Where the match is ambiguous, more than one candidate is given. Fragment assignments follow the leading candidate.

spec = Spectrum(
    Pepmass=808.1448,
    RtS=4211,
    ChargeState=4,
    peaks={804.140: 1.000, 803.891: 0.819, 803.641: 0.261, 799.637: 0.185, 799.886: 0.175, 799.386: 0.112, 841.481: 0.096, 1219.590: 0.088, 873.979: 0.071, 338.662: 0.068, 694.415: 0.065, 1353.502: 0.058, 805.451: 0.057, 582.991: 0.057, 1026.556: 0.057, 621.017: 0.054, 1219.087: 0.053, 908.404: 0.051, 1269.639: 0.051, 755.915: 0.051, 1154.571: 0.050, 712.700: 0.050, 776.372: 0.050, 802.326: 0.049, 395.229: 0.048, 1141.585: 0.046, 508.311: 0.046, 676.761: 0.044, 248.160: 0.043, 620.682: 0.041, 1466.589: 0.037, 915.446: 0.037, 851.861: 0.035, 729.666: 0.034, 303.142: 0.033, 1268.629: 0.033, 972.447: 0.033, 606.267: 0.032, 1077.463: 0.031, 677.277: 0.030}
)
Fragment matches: 248.160 is y(2) | 303.142 is b(5)-18^2+ | 338.662 is b(6)-18^2+ | 395.229 is y(3) | 508.311 is y(4) | 582.991 is y(15)^3+ | 606.267 is b(5)-17 | 620.682 is y(16)^3+ | 621.017 is y(16)^3+ 13C | 676.761 is b(12)-18^2+ | 694.415 is y(6) | 712.700 is y(18)^3+ | 755.915 is y(13)^2+ | 776.372 is b(7)-17 | 802.326 is b(14)-17^2+ | 803.641 is parent-18^4+ | 803.891 is parent-17^4+ | 804.140 is parent-17^4+ 13C | 805.451 is y(14)^2+ | 841.481 is y(7) | 851.861 is b(15)-17^2+ | 873.979 is y(15)^2+ | 908.404 is b(16)-17^2+ | 915.446 is y(24)^3+ | 972.447 is b(17)-17^2+ | 1026.556 is y(9) | 1077.463 is b(10)-17 | 1141.585 is y(10) | 1154.571 is y(20)^2+ | 1219.087 is y(21)^2+ | 1219.590 is y(21)^2+ 13C | 1268.629 is y(22)^2+ | 1269.639 is y(11) | 1353.502 is b(12)-17 | 1466.589 is b(13)-17
Best match: QQTQHAVEGDC(cm)DIHVLKQDGQFSVLFTK [secure]
Mass error: -0.3 ppm
Explained intensity: 87%
Source protein: Alpha-2-HS-glycoprotein (AHSG, P12763)
Protein positions: 104-131
Species: Bos taurus

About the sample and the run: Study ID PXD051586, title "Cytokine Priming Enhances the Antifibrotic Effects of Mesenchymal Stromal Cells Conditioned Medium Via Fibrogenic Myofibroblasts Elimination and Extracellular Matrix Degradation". Sample from Homo sapiens. Sample conditions: strain: adipose-derived mesenchymal stromal cells; material: conditioned medium; treatment: none (resting); extract: proteins retained on 3 kDa filter. Proteolysis was carried out with trypsin. The instrument in this experiment was Orbitrap Fusion.